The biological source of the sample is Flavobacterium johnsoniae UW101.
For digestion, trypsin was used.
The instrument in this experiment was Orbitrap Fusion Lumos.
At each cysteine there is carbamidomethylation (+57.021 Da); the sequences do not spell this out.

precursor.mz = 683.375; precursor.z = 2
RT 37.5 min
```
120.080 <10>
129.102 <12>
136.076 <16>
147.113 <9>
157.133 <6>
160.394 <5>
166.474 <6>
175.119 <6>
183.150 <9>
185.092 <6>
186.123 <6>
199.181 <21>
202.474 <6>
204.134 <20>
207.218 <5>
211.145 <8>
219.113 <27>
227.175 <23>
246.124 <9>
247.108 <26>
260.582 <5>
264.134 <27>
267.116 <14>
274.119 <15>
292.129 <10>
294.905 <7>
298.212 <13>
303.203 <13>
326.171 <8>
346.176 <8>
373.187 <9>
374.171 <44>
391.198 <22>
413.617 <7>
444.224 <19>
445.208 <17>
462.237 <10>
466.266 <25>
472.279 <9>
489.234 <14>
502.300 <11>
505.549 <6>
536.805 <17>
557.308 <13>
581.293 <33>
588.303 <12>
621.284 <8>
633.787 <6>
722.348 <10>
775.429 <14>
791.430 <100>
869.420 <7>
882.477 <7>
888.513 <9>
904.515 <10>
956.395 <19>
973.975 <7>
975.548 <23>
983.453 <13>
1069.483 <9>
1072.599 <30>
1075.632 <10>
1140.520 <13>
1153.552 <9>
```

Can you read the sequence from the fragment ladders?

The 2+ precursor at m/z 683.375 corresponds to a neutral mass of 1364.735 Da.

Stepping through the y ions from the C-terminus, beginning from water plus a proton (19.018):
y1 147.113: +128.095 = K
y2 204.134: +57.021 = G
y3 303.203: +99.069 = V
y4 466.266: +163.063 = Y
y5 581.293: +115.027 = D
y7 791.430: +210.137 = possibly L/I + P
y8 904.515: +113.085 = L/I
y9 975.548: +71.033 = A
Delta mass, final y ion to intact peptide (MH+): 390.19 = residues left unassigned

b-ion ladder, read starting at the N-terminus, from a single proton (1.007):
b2 292.129: +291.122 = possibly Q + Y
b3 391.198: +99.069 = V
b4 462.237: +71.039 = A

What the steps support is <gap 291.122>VAL<gap 210.137>DYVGK; they leave the rest open. Mass does not tell L from I, so L stands for either.

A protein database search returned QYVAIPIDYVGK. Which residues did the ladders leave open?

291.122: QY, 291.122 by calculation
210.137: PI, 210.137 by calculation
Total: 1364.734 Da calculated, 1364.735 Da from the precursor.

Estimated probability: 99%
Ions assigned:
y1-H2O	129.102
immonium Y	136.076
y1	147.113
IP-CO internal	183.150
y2-H2O	186.123
y2	204.134
IP internal	211.145
a2	264.134
b2-H2O	274.119
b2	292.129
y3	303.203
PID internal	326.171
b3-H2O	373.187
b3-NH3	374.171
b3	391.198
b4-H2O	444.224
b4-NH3	445.208
b4	462.237
y4	466.266
PIDY internal	489.234
b5-H2O	557.308
y5	581.293
PIDYV internal	588.303
y7	791.430
b8-H2O	882.477
y8	904.515
y9	975.548